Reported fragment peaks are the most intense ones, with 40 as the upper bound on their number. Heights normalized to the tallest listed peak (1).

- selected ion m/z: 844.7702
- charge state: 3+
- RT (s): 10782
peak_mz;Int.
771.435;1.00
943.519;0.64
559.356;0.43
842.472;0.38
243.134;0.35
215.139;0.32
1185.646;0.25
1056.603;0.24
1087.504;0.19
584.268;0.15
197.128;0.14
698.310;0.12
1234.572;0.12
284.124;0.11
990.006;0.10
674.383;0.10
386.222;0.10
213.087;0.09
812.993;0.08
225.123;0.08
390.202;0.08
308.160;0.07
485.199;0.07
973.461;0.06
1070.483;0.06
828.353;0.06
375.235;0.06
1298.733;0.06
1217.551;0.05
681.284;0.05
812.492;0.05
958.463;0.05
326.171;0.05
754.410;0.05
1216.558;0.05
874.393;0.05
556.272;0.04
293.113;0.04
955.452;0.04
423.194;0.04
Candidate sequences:
  ELFPDGTNVNFLEITAPDALSIR, probability 99%
Error: -0.8 ppm
Share of listed intensity explained: 85%
Bonds covered: 14 of 22
Source protein: Diaminopimelate epimerase (dapF, Q8KAX9)
Residues: 163-185
Order taken from the database: E1-L2, P4-N8, A19-L20, S21-R23
Ion assignments: {"213.087": "int PD", "215.139": "a2", "225.123": "b2-18", "243.134": "b2", "284.124": "int APD", "375.235": "y3", "386.222": "y7^2", "390.202": "b3", "485.199": "int PDGTN", "559.356": "y5", "584.268": "b5-18", "674.383": "y6", "754.410": "y7-17", "771.435": "y7", "842.472": "y8", "874.393": "b8", "943.519": "y9", "955.452": "b9-18", "973.461": "b9", "1056.603": "y10", "1070.483": "b10-17", "1087.504": "b10", "1185.646": "y11", "1216.558": "b11-18", "1217.551": "b11-17", "1234.572": "b11", "1298.733": "y12"}

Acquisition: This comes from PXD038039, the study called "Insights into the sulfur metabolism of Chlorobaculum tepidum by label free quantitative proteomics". Taxon: Chlorobaculum tepidum TLS. The sample: material: whole cell lysate; time: 20 hours post incubation. Protein digestion was performed with trypsin. The peptide ions were fragmented by HCD.